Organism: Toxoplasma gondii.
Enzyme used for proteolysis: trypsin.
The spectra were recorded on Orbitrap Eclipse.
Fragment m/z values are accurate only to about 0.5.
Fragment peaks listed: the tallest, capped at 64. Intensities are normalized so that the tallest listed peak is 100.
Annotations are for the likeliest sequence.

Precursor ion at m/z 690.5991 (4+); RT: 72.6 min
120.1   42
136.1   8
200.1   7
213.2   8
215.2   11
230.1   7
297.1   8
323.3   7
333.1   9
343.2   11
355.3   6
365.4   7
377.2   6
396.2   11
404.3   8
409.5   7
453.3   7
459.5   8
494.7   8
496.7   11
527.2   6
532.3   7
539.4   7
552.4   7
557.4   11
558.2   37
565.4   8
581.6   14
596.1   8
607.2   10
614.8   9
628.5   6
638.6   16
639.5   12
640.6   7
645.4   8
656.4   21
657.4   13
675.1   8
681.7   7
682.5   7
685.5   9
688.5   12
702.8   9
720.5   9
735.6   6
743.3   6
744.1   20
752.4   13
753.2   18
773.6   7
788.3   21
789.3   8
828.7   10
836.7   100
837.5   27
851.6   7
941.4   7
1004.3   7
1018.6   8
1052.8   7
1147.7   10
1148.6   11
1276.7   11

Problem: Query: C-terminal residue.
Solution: R = arginine.

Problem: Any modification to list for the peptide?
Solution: No, there is none to report.

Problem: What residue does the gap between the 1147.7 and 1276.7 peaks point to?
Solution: The gap comes to 129.0. The residue that fits is glutamate (E), residue mass 129.0.

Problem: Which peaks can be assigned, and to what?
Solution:
y15++ 836.7
imm. F 120.1
y15+++ 558.2
b6+ 656.4
y14++ 788.3
y13++ 752.4
y12++ 688.5
b2+ 215.2
b3+ 343.2
y11+ 1276.7
b5+ 557.4
y10+ 1147.7
y16+++ 607.2
y3+ 333.1
y9+ 1018.6
y12+++ 459.5
y4+ 404.3
y6+ 645.4
y18++ 1004.3
y6++ 323.3
y21+++ 773.6
b9+ 941.4
b5-H2O+ 539.4
y5+ 532.3
y19++ 1052.8

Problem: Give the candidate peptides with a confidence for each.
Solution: {"LTQVDVPSTFPAQVEEEEDLKASAR": "near certain, 99%"}

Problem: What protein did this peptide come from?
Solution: Uncharacterized protein (TGME49_246720, A0A125YIW9), residues 410 to 434.

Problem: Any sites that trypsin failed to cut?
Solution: Missed cleavages: 1; C-terminal to K21.